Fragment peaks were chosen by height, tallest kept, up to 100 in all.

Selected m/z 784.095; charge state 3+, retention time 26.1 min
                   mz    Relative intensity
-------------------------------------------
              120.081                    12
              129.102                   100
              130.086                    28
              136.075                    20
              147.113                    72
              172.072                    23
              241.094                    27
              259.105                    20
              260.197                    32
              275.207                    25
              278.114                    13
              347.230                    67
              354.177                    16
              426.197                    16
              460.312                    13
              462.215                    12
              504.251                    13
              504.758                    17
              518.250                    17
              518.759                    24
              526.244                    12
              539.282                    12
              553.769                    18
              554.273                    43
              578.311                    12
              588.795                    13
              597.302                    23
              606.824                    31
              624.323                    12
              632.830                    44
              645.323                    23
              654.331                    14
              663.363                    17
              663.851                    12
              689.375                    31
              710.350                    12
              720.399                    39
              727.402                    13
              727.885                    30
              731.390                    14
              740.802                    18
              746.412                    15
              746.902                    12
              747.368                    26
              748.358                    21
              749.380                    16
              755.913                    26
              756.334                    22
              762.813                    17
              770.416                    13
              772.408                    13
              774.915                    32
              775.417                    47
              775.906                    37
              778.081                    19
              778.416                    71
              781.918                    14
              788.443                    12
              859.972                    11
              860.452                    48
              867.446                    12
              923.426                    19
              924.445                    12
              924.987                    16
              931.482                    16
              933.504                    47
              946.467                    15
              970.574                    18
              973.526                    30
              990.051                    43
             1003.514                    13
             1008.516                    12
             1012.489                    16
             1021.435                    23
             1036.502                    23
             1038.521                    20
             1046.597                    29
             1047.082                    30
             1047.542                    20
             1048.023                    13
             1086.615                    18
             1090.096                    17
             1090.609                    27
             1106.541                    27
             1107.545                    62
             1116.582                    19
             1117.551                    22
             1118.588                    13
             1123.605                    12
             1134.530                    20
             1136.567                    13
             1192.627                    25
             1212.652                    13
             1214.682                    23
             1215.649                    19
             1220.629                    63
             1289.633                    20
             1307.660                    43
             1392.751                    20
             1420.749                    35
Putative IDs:
1) NGSLLFRPGGHGALIENLNDKK - 99%
Calculated monoisotopic mass: 2349.2553 Da | Cleavages seen: 14 of 21 | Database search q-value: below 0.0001 | Protein match: DUF4301 domain-containing protein (Celly_1009, F0RE76) | Position in protein: 258-279 | Organism: Cellulophaga lytica
Marked peaks: y1-H2O at 129.102, y1 at 147.113, prec-NH3 3+ at 778.416, y7 at 860.452, y17 2+ at 933.504, b13 2+ at 632.830, y18 2+ at 990.051, b14 2+ at 689.375, y8 at 973.526, y19 2+ at 1046.597, y1-NH3 at 130.086, b3-H2O at 241.094, y2 at 275.207, y11 at 1214.682, b2 at 172.072, b12 2+ at 597.302, b20 2+ at 1038.521, b3 at 259.105, prec-H2O 3+ at 778.081, y9 at 1086.615, y20 2+ at 1090.096, y17-NH3 2+ at 924.987, b4-H2O at 354.177, y15 2+ at 781.918, b12-NH3 2+ at 588.795, b11-H2O at 1118.588, b7-H2O at 770.416, b7 at 788.443, b13-NH3 2+ at 624.323, b17 2+ at 867.446, immonium F at 120.081, y16 2+ at 859.972

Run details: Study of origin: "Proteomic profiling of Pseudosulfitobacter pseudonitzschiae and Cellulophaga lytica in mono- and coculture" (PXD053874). Species in the dataset: Cellulophaga lytica and Pseudosulfitobacter pseudonitzschiae. Sample details: material: cells from agar colonies; medium: RMAR agar (1.2% agar). The digestion used trypsin. Mass spectrometer: Orbitrap Exploris 480. Fragmentation method: HCD.